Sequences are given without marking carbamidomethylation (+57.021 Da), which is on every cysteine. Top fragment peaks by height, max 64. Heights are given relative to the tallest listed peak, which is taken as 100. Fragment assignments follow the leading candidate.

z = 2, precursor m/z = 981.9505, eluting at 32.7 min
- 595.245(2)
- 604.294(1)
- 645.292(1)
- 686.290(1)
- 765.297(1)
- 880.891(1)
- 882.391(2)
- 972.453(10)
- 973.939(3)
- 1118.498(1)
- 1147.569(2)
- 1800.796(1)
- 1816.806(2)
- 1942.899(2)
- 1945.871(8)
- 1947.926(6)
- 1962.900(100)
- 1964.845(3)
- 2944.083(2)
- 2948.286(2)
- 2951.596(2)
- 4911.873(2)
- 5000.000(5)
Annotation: precursor (1962.900); y8 (882.391); b5 (595.245); b16 (1816.806); y10 (1118.498); y6 (604.294)
Candidate peptides:
- NHDDLHLHVYDDDAVGK | highly likely, 90%
Formula: C84H123N25O30; Precursor mass error: -0.2 ppm; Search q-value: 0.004

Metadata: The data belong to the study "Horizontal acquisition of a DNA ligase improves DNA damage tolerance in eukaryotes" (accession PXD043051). The sample under study is from Adineta vaga. Sample conditions: material: whole animal soluble protein extract. Proteins were proteolysed with trypsin. Note that the instrument was timsTOF Pro.